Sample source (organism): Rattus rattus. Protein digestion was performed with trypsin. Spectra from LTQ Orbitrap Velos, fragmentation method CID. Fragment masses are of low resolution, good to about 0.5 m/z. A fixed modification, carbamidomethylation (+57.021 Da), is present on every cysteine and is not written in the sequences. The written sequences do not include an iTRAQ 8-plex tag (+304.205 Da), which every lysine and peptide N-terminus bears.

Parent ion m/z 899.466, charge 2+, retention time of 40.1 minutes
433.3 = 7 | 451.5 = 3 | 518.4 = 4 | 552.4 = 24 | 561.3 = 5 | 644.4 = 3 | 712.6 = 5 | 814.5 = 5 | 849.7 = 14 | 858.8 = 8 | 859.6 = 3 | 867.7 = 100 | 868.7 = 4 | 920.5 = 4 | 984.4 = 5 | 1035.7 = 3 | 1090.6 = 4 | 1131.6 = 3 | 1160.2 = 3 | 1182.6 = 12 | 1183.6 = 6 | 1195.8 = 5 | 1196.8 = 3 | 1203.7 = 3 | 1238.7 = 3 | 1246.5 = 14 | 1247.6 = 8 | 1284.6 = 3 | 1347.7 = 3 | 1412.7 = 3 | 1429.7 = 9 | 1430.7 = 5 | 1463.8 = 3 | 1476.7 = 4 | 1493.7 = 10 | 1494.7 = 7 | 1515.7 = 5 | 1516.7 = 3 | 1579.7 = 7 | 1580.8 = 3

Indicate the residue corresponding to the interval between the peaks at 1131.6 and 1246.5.
Peak-to-peak difference 114.9; matches aspartate (D), residue mass 115.0.

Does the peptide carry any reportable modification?
Yes, as follows: oxidation on M3.

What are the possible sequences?
QQM[+15.9949]FEFDTK, secure, 99%

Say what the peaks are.
y1 (451.5), y2 (552.4), b2 (561.3), y4 (814.5), b5 (984.4), y6 (1090.6), b6 (1131.6), b7 (1246.5), b7 M+1 (1247.6)

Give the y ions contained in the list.
y1, y2, y4 and y6.

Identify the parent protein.
Ubiquitin carboxyl-terminal hydrolase (Uchl5, A0ABK0LGX9, Rattus norvegicus), residues 149 to 157.

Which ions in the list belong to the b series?
b2, b5, b6 and b7.

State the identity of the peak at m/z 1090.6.
The ion at m/z 1090.6 is y6, corresponding to the last 6 residues (FEFDTK), charge 1+.